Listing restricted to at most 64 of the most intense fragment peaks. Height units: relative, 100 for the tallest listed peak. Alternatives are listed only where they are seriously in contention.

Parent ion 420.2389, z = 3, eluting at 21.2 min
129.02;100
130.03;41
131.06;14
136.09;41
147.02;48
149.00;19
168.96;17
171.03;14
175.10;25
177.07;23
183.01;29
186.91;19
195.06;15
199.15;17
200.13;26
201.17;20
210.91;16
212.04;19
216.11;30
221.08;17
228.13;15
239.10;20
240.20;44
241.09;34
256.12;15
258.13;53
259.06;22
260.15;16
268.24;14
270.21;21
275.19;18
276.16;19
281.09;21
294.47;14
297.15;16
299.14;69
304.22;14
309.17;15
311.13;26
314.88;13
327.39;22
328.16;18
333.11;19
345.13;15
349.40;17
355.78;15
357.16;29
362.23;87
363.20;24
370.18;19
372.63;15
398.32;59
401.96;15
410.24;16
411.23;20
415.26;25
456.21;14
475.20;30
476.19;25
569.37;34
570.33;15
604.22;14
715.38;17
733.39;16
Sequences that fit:
1. KAVVQEEISQK: almost certain, 99%
Modified residues: none
Formula: C54H95N15O19
Monoisotopic mass: 1257.6929 Da
Precursor mass error: +1.6 ppm
Share of listed intensity explained: 31%
Backbone bonds with an ion: 9 of 10
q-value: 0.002
Protein match: Titin (TTN, Q8WZ42)
Position in protein: 33892-33902
Taxon: Homo sapiens
Assignments: y1 +K = 147.02, y2 +Q = 275.19, y3 +S = 362.23, y4 +I = 475.20, y5 +E = 604.22, y6 +E = 733.39, b2 +KA = 200.13, b3 +V = 299.14, b4 +V = 398.32, y1-H2O = 129.02, y3 iso1 = 363.20

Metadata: Organism(s): Homo sapiens. Sample details: material: endomyocardial biopsy, amyloid-rich microdissected area; clinical group: cardiac amyloidosis; extract: S-Trap tryptic digest. Peptides were generated by digestion with trypsin. Note that the data were acquired on Orbitrap Fusion with HCD fragmentation. Fragment tolerance: 0.5 m/z.